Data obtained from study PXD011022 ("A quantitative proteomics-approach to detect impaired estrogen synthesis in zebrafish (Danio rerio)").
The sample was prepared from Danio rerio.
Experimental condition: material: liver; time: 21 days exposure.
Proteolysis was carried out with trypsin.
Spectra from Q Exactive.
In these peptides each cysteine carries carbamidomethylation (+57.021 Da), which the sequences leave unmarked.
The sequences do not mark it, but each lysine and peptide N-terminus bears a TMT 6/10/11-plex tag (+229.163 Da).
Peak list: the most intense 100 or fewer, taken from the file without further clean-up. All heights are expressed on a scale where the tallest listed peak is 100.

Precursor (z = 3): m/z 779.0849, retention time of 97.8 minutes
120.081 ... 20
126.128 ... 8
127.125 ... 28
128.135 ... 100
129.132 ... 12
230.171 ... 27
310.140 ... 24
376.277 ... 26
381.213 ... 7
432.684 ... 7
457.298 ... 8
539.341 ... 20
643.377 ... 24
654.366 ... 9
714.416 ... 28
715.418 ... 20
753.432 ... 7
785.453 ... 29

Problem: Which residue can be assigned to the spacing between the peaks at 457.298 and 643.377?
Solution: Spacing 186.079 -> tryptophan (W), residue mass 186.079.

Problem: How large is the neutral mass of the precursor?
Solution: 2334.233 Da, the result of (m/z minus 1.00728) times 3.

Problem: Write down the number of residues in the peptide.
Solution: 17 residues in total.

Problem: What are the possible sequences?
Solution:
1. NLWAAFPPDVAGNVDYK [99%]

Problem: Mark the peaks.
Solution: 120.08 is F immonium; 126.13 is reporter ion; 127.13 is reporter ion; 128.14 is reporter ion; 129.13 is reporter ion; 230.17 is whole tag; 310.14 is internal PPD; 376.28 is y(1)+; 457.30 is b(2)+; 539.34 is y(2)+; 643.38 is b(3)+; 654.37 is y(3)+; 714.42 is b(4)+; 715.42 is b(4)+ isotope; 753.43 is y(4)+; 785.45 is b(5)+